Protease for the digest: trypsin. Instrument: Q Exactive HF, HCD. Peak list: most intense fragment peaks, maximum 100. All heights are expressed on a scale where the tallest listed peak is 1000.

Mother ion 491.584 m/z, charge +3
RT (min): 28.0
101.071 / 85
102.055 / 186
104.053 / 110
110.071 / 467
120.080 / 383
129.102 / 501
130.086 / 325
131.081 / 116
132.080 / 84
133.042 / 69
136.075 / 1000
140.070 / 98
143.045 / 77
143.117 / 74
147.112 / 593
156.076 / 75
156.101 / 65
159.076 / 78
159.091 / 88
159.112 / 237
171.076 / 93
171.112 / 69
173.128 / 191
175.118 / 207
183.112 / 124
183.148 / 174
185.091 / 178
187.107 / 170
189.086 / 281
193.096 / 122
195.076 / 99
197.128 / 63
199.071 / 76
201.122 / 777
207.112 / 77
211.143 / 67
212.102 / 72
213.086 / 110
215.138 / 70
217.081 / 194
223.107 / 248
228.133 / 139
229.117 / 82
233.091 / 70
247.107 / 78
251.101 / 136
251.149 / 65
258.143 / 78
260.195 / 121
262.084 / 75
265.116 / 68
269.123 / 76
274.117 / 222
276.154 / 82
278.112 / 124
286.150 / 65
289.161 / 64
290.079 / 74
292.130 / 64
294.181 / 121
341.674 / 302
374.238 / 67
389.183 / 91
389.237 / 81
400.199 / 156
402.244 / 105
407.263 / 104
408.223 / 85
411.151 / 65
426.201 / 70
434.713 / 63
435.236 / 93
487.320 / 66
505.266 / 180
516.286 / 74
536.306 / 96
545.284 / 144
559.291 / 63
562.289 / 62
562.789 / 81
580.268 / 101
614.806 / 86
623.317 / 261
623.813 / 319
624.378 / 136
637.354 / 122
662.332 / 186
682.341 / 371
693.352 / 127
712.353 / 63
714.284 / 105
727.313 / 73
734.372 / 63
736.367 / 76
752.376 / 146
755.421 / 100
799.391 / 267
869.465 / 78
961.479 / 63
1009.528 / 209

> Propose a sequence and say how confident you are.
1) VSYNPIHGTDIEK [99%]

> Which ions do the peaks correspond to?
147.112 = y1; 276.154 = y2; 389.237 = y3; 662.332 = y6; 799.391 = y7; 400.199 = y7²⁺; 1009.528 = y9; 505.266 = y9²⁺; 562.289 = y10²⁺; 187.107 = b2; 434.713 = b8²⁺; 129.102 = y1-H2O; 130.086 = y1-NH3; 258.143 = y2-H2O; 426.201 = b8-NH3²⁺; 159.112 = a2; 102.055 = imm(E); 110.071 = imm(H); 136.075 = imm(Y); 562.789 = y10²⁺+i

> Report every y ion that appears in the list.
y1, y2, y3, y6, y7, y9 and y10.

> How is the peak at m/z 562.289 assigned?
Ion y10²⁺ is the peak at m/z 562.289: the last 10 residues (NPIHGTDIEK), charge 2+.

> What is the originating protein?
Uncharacterized protein LOC116306451 (LOC116306451, A0A6P8J2T4, Actinia tenebrosa), residues 33 to 45.

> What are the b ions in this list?
b2 and b8.